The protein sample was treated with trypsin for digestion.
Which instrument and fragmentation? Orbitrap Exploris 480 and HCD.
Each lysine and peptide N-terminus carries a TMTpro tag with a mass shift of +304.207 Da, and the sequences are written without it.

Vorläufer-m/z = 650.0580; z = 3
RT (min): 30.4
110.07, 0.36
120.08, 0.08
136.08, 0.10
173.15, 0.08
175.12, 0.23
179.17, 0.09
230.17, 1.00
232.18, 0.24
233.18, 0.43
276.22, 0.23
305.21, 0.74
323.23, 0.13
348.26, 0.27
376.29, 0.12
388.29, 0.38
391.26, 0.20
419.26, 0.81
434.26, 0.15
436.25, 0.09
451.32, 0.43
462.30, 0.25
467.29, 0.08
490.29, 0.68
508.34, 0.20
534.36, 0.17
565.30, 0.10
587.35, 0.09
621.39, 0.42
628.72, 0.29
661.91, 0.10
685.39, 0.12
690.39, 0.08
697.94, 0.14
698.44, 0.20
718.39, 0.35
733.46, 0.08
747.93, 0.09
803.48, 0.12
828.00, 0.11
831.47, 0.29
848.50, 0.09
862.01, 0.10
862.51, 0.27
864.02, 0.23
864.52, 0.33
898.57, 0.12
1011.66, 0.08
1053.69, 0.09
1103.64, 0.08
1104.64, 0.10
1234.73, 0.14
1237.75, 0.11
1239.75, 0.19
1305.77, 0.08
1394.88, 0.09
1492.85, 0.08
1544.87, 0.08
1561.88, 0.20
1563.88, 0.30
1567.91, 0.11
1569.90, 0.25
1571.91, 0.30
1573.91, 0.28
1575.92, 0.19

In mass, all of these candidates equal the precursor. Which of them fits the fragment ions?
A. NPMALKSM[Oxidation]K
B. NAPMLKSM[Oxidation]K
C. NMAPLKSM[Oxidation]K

NAPMLKSM[Oxidation]K, candidate B. Matched b and y ion counts: 5 for A, 7 for B and 5 for C.

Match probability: 99%
Ion assignments:
intact tag	305.21
a1	391.26
b1	419.26
y1	451.32
a2	462.30
b2	490.29
y2-CH4SO	534.36
b3	587.35
y3-CH4SO	621.39
precursor-CH4SO^3+	628.72
y3	685.39
a4	690.39
b4	718.39
a5	803.48
b5	831.47
y4-CH4SO	1053.69
y7-CH4SO	1394.88